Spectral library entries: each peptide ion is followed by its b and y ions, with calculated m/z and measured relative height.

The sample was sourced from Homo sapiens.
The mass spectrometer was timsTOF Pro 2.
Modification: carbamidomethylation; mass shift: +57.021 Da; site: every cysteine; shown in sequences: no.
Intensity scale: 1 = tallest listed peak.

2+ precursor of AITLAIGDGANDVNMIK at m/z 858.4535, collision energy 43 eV
1. {"mz": 260.197, "int": 0.94} "y2+"
2. {"mz": 286.176, "int": 1.00} "b3+"
3. {"mz": 399.260, "int": 0.69} "b4+"
4. {"mz": 470.297, "int": 0.49} "b5+"
5. {"mz": 505.280, "int": 0.11} "y4+"
6. {"mz": 583.381, "int": 0.37} "b6+"
7. {"mz": 604.349, "int": 0.22} "y5+"
8. {"mz": 640.403, "int": 0.10} "b7+"
9. {"mz": 719.376, "int": 0.30} "y6+"
10. {"mz": 833.419, "int": 0.80} "y7+"
11. {"mz": 904.456, "int": 0.19} "y8+"
12. {"mz": 961.477, "int": 0.34} "y9+"
13. {"mz": 1076.504, "int": 0.12} "y10+"
14. {"mz": 1133.526, "int": 0.58} "y11+"
15. {"mz": 1246.610, "int": 0.38} "y12+"
16. {"mz": 1317.647, "int": 0.15} "y13+"
17. {"mz": 1430.731, "int": 0.56} "y14+"

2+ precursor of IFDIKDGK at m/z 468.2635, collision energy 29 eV
1. {"mz": 261.160, "int": 0.75} "b2+"
2. {"mz": 319.161, "int": 0.39} "y3+"
3. {"mz": 376.187, "int": 0.58} "b3+"
4. {"mz": 447.256, "int": 0.25} "y4+"
5. {"mz": 489.271, "int": 0.90} "b4+"
6. {"mz": 560.340, "int": 0.47} "y5+"
7. {"mz": 675.367, "int": 1.00} "y6+"
8. {"mz": 822.436, "int": 0.71} "y7+"

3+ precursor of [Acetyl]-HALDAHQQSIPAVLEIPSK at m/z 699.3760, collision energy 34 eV
1. {"mz": 364.198, "int": 0.75} "b3+"
2. {"mz": 428.761, "int": 0.54} "y8++"
3. {"mz": 573.324, "int": 0.49} "y5+"
4. {"mz": 620.807, "int": 0.42} "b11++"
5. {"mz": 641.374, "int": 0.51} "y12++"
6. {"mz": 686.408, "int": 0.65} "y6+"
7. {"mz": 785.477, "int": 0.18} "y7+"
8. {"mz": 856.514, "int": 1.00} "y8+"
9. {"mz": 1030.470, "int": 0.50} "b9+"
10. {"mz": 1240.607, "int": 0.14} "b11+"
11. {"mz": 1311.644, "int": 0.35} "b12+"
12. {"mz": 1410.712, "int": 0.78} "b13+"

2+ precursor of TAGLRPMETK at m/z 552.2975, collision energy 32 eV
1. {"mz": 248.160, "int": 0.37} "y2+"
2. {"mz": 499.299, "int": 0.17} "b5+"
3. {"mz": 508.244, "int": 0.80} "y4+"
4. {"mz": 856.435, "int": 1.00} "b8+"
5. {"mz": 931.503, "int": 0.92} "y8+"
6. {"mz": 957.482, "int": 0.18} "b9+"

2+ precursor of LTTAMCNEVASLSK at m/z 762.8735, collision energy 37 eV
1. {"mz": 215.139, "int": 0.56} "b2+"
2. {"mz": 234.145, "int": 0.11} "y2+"
3. {"mz": 347.229, "int": 0.25} "y3+"
4. {"mz": 387.224, "int": 0.83} "b4+"
5. {"mz": 434.261, "int": 0.94} "y4+"
6. {"mz": 505.298, "int": 0.74} "y5+"
7. {"mz": 518.264, "int": 0.47} "b5+"
8. {"mz": 604.366, "int": 0.52} "y6+"
9. {"mz": 678.295, "int": 0.13} "b6+"
10. {"mz": 733.409, "int": 0.45} "y7+"
11. {"mz": 792.338, "int": 0.56} "b7+"
12. {"mz": 847.452, "int": 0.30} "y8+"
13. {"mz": 1007.483, "int": 0.71} "y9+"
14. {"mz": 1020.449, "int": 0.25} "b9+"
15. {"mz": 1091.486, "int": 0.13} "b10+"
16. {"mz": 1138.523, "int": 0.40} "y10+"
17. {"mz": 1178.518, "int": 0.12} "b11+"
18. {"mz": 1209.560, "int": 1.00} "y11+"
19. {"mz": 1310.608, "int": 0.80} "y12+"

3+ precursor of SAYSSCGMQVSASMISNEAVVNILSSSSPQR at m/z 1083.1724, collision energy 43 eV
1. {"mz": 322.140, "int": 0.24} "b3+"
2. {"mz": 400.230, "int": 0.41} "y3+"
3. {"mz": 409.172, "int": 0.93} "b4+"
4. {"mz": 487.262, "int": 0.71} "y4+"
5. {"mz": 574.294, "int": 0.57} "y5+"
6. {"mz": 643.857, "int": 0.59} "y12++"
7. {"mz": 656.234, "int": 0.24} "b6+"
8. {"mz": 661.326, "int": 0.92} "y6+"
9. {"mz": 713.256, "int": 0.14} "b7+"
10. {"mz": 748.358, "int": 0.90} "y7+"
11. {"mz": 844.296, "int": 0.23} "b8+"
12. {"mz": 844.434, "int": 0.66} "y16++"
13. {"mz": 861.442, "int": 0.23} "y8+"
14. {"mz": 972.355, "int": 0.43} "b9+"
15. {"mz": 974.527, "int": 0.11} "y9+"
16. {"mz": 1071.423, "int": 0.24} "b10+"
17. {"mz": 1088.569, "int": 1.00} "y10+"
18. {"mz": 1089.047, "int": 0.24} "y21++"
19. {"mz": 1187.638, "int": 0.60} "y11+"
20. {"mz": 1229.493, "int": 0.16} "b12+"
21. {"mz": 1286.706, "int": 0.24} "y12+"
22. {"mz": 1316.525, "int": 0.11} "b13+"
23. {"mz": 1357.743, "int": 0.47} "y13+"
24. {"mz": 1560.649, "int": 0.26} "b15+"
25. {"mz": 1600.829, "int": 0.13} "y15+"
26. {"mz": 1687.861, "int": 0.12} "y16+"

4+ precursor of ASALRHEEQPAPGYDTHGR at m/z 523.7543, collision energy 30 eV
1. {"mz": 175.119, "int": 0.70} "y1+"
2. {"mz": 318.682, "int": 0.19} "b6++"
3. {"mz": 369.199, "int": 0.19} "y3+"
4. {"mz": 383.204, "int": 1.00} "b7++"
5. {"mz": 447.725, "int": 0.35} "b8++"
6. {"mz": 451.709, "int": 0.75} "y8++"
7. {"mz": 470.247, "int": 0.45} "y4+"
8. {"mz": 499.299, "int": 0.66} "b5+"
9. {"mz": 511.754, "int": 0.82} "b9++"
10. {"mz": 560.281, "int": 0.47} "b10++"
11. {"mz": 585.274, "int": 0.33} "y5+"
12. {"mz": 595.799, "int": 0.22} "b11++"
13. {"mz": 636.358, "int": 0.19} "b6+"
14. {"mz": 672.836, "int": 0.21} "b13++"
15. {"mz": 748.337, "int": 0.22} "y6+"
16. {"mz": 765.400, "int": 0.19} "b7+"
17. {"mz": 805.359, "int": 0.55} "y7+"
18. {"mz": 875.406, "int": 0.42} "y15++"
19. {"mz": 894.443, "int": 0.17} "b8+"
20. {"mz": 902.411, "int": 0.10} "y8+"
21. {"mz": 1022.501, "int": 0.19} "b9+"
22. {"mz": 1119.554, "int": 0.22} "b10+"
23. {"mz": 1190.591, "int": 0.25} "b11+"

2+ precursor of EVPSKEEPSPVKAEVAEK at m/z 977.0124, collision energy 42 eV
1. {"mz": 446.261, "int": 0.42} "y4+"
2. {"mz": 541.298, "int": 0.20} "b5+"
3. {"mz": 646.341, "int": 0.48} "y6+"
4. {"mz": 670.341, "int": 0.22} "b6+"
5. {"mz": 1154.642, "int": 1.00} "y11+"
6. {"mz": 1412.727, "int": 0.22} "y13+"